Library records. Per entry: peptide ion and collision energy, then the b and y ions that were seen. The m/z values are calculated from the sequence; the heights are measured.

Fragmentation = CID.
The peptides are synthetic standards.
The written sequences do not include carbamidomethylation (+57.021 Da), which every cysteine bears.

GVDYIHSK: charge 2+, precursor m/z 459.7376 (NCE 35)
147.113	1	y1
157.097	14	b2
234.145	11	y2
272.124	12	b3
324.179	2	y5^2
371.204	12	y3
381.693	46	y6^2
431.227	5	y7^2
435.187	5	b4
484.288	18	y4
548.271	4	b5
647.351	27	y5
685.330	17	b6
762.378	100	y6
772.362	4	b7
861.446	1	y7

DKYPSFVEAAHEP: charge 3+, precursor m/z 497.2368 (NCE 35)
204.100	1	b3^2
227.108	10	y4^2
244.129	8	b2
245.113	11	y2
262.627	7	y5^2
296.142	5	b5^2
327.148	20	y6^2
376.682	28	y7^2
382.172	50	y3
407.193	7	b3
419.211	69	b7^2
450.217	26	y8^2
453.209	90	y4
483.732	100	b8^2
519.251	56	b9^2
524.246	61	y5
542.259	15	y10^2
554.769	9	b10^2
591.277	14	b5
623.299	42	b11^2
623.791	42	y11^2
653.289	78	y6
687.820	88	b12^2
687.838	88	y12^2
738.346	34	b6
752.357	7	y7
837.414	21	b7
899.426	1	y8
966.457	3	b8
1245.590	1	b11

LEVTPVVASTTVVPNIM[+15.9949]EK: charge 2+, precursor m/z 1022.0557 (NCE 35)
342.202	1	b3
423.191	5	y3
443.250	3	b4
536.275	1	y4
540.303	1	b5
574.305	1	y10^2
639.371	4	b6
650.318	2	y5
653.340	1	y12^2
738.440	7	b7
747.371	100	y6
752.408	1	y14^2
800.934	9	y15^2
809.477	6	b8
846.439	48	y7
851.458	6	y16^2
896.509	4	b9
945.507	13	y8
965.514	4	y18^2
997.556	6	b10
1046.555	12	y9
1098.604	4	b11
1147.603	7	y10
1197.672	12	b12
1234.635	16	y11
1296.741	31	b13
1305.672	18	y12
1393.794	1	b14
1404.740	6	y13
1503.809	1	y14
1507.837	1	b15
1600.861	13	y15
1620.921	4	b16
1701.909	1	y16
1767.956	1	b17
1800.978	1	y17

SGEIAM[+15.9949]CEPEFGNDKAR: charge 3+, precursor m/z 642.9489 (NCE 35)
245.143	1	y4^2
246.156	1	y2
274.103	11	b3
302.164	1	y5^2
330.675	2	y6^2
374.251	1	y3
387.187	6	b4
404.209	3	y7^2
458.225	4	b5
468.730	1	y8^2
489.278	1	y4
517.257	11	y9^2
581.778	5	y10^2
603.321	1	y5
605.260	3	b6
660.342	1	y6
661.793	19	y11^2
735.311	43	y12^2
765.291	2	b7
770.830	100	y13^2
807.411	1	y7
827.372	37	y14^2
841.345	1	b15^2
876.864	1	b16^2
891.893	6	y15^2
894.333	3	b8
920.404	1	y16^2
936.453	1	y8
991.386	1	b9
1033.506	2	y9
1120.429	1	b10
1162.549	1	y10
1267.497	1	b11
1322.579	1	y11
1324.518	1	b12
1438.561	1	b13
1553.588	1	b14

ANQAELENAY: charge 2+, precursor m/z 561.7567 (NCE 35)
182.081	7	y1
186.087	3	b2
253.118	3	y2
314.146	2	b3
367.161	16	y3
385.183	9	b4
496.204	67	y4
514.226	83	b5
609.288	100	y5
627.310	75	b6
738.330	9	y6
756.352	30	b7
809.368	2	y7
870.395	5	b8
937.426	1	y8
941.432	29	b9

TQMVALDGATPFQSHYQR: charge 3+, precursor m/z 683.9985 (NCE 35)
230.114	10	b2
303.178	1	y2
361.154	7	b3
409.699	1	y6^2
460.222	6	b4
466.241	1	y3
483.233	1	y7^2
531.260	8	b5
531.759	8	y8^2
582.283	5	y9^2
603.300	1	y4
617.802	1	y10^2
644.344	5	b6
646.313	15	y11^2
690.332	1	y5
703.826	10	y12^2
759.371	3	b7
760.368	22	y13^2
795.887	48	y14^2
816.392	1	b8
818.390	1	y6
845.421	36	y15^2
874.409	1	b16^2
887.429	1	b9
910.941	100	y16^2
938.438	1	b17^2
965.459	1	y7
974.970	1	y17^2
988.477	1	b10
1062.512	2	y8
1085.530	1	b11
1163.559	1	y9
1232.598	1	b12
1291.618	1	y11
1360.657	1	b13
1519.729	1	y13

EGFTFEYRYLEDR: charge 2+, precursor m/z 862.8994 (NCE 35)
290.146	42	y2
334.140	2	b3
419.188	5	y3
426.222	1	y6^2
435.187	2	b4
507.754	34	y7^2
532.273	8	y4
572.275	1	y8^2
582.256	2	b5
597.267	1	b9^2
645.809	8	y9^2
653.809	1	b10^2
695.336	27	y5
696.333	15	y10^2
711.298	2	b6
769.867	9	y11^2
775.844	4	b12^2
798.378	100	y12^2
851.437	1	y6
874.362	1	b7
1014.500	12	y7
1030.463	14	b8
1143.543	1	y8
1193.526	4	b9
1290.611	1	y9
1306.610	13	b10
1391.659	2	y10
1435.653	76	b11
1550.680	92	b12

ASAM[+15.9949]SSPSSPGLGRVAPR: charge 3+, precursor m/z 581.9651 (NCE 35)
172.108	1	y3^2
175.119	1	y1
230.114	2	b3
272.172	1	y2
328.204	2	y6^2
343.209	1	y3
377.149	10	b4
413.256	1	y8^2
442.277	1	y4
461.783	12	y9^2
464.181	5	b5
548.815	7	y11^2
551.213	12	b6
597.341	100	y12^2
640.857	35	y13^2
648.266	1	b7
655.400	1	y6
684.373	58	y14^2
701.343	1	b15^2
735.298	2	b8
757.891	32	y15^2
768.484	1	y7
785.388	1	b17^2
793.409	8	y16^2
822.330	1	b9
825.505	1	y8
836.925	1	y17^2
922.558	1	y9
1009.590	1	y10
1089.488	1	b12
1367.739	1	y14